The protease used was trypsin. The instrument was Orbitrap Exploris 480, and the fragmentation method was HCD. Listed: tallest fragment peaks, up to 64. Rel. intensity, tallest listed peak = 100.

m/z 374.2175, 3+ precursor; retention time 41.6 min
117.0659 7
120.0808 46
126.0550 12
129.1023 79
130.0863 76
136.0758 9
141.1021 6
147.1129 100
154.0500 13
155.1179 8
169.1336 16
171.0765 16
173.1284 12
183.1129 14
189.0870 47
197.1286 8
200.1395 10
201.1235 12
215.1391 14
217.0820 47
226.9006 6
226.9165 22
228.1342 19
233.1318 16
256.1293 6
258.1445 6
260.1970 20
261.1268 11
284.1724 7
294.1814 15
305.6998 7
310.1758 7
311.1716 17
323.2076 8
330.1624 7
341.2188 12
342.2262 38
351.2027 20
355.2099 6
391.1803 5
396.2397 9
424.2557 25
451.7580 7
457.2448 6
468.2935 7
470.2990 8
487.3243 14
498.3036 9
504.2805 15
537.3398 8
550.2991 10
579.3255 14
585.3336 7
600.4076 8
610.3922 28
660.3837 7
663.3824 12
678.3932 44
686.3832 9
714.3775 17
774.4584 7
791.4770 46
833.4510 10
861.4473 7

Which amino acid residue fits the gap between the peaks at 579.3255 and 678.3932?
For a gap of 99.0677, the match is valine (V), with residue mass 99.0684.

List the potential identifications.
LSEIVREFK
Chance of being right: 99%

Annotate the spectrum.
147.1129 (y1); 129.1023 (y1-18); 130.0863 (y1-17); 120.0808 (imm. F); 791.4770 (y6); 678.3932 (y5); 504.2805 (y8(2+)); 294.1814 (y2); 183.1129 (b2-18); 579.3255 (y4); 201.1235 (b2); 173.1284 (a2); 396.2397 (y6(2+)); 498.3036 (EIVR internal); 660.3837 (y5-18); 451.7580 (y7-18(2+)); 330.1624 (b3); 774.4584 (y6-17)